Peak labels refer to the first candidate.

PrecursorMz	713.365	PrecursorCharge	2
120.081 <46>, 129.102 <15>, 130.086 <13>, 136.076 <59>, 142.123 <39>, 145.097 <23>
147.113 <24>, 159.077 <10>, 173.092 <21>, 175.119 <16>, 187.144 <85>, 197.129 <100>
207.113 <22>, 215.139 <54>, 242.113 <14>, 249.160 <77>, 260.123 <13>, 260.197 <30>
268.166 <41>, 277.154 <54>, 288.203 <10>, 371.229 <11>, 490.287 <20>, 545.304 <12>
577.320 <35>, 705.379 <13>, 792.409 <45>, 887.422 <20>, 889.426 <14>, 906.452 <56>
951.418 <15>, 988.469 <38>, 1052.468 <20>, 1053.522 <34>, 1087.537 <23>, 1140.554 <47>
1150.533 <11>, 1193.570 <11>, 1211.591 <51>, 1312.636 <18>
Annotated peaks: {"y1": 147.113, "y2": 260.197, "y4": 490.287, "y5": 577.320, "y6": 705.379, "y7": 792.409, "y8": 906.452, "y9": 1053.522, "y10": 1140.554, "y11": 1211.591, "y12": 1312.636, "b2": 215.139, "y1-H2O": 129.102, "y1-NH3": 130.086, "y3-H2O": 371.229, "y8-NH3": 889.426, "y11-H2O": 1193.570, "b2-H2O": 197.129, "b3-H2O": 268.166, "a2": 187.144, "internal TA-CO": 145.097, "internal AS": 159.077, "internal TA": 173.092, "internal TAS-H2O": 242.113, "internal TAS": 260.123, "immonium F": 120.081}
Peptide matches: {"ITASFNSQSTELK": "confident"}
Mods: none; Elemental formula: C61H100N16O23; Precursor neutral mass: 1424.715 Da; Stretches of unproven order: T10-E11

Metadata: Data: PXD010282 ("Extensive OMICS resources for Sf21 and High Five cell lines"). Species listed for the study: Spodoptera frugiperda and Trichoplusia ni. Experimental condition: strain: Sf21; material: cells; extract: tryptic peptides, high pH reversed-phase prefractionated; method: MaxQuant Andromeda peak list, HCD FTMS. The digest was prepared with trypsin. Fragments with a clear isotope pattern were recalculated as singly charged ions.